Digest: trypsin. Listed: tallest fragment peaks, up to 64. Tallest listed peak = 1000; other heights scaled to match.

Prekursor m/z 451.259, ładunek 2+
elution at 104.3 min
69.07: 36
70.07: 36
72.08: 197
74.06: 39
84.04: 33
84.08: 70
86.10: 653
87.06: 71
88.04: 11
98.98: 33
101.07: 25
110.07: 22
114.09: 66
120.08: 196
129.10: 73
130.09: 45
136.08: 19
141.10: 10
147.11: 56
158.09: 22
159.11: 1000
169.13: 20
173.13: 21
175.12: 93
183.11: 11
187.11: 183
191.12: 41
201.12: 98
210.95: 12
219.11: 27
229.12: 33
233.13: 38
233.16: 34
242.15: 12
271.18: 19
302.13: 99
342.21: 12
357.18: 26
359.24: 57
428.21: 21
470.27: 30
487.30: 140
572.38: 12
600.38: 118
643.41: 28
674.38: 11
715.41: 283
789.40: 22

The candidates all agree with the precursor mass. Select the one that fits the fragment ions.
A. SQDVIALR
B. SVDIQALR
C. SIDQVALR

SVDIQALR, choice B. b and y ions matched: 2 for A, 7 for B and 3 for C.

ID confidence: 0.99
Labelled peaks: 175.12 -> y1, 359.24 -> y3, 487.30 -> y4, 600.38 -> y5, 715.41 -> y6, 187.11 -> b2, 302.13 -> b3, 158.09 -> y1-NH3, 271.18 -> y2-NH3, 342.21 -> y3-NH3, 470.27 -> y4-NH3, 159.11 -> a2, 201.12 -> internal-DI-CO, 229.12 -> internal-DI, 242.15 -> internal-IQ, 357.18 -> internal-DIQ, 428.21 -> internal-DIQA, 72.08 -> imm V, 84.04 -> imm Q-NH3, 86.10 -> imm L/I, 88.04 -> imm D, 101.07 -> imm Q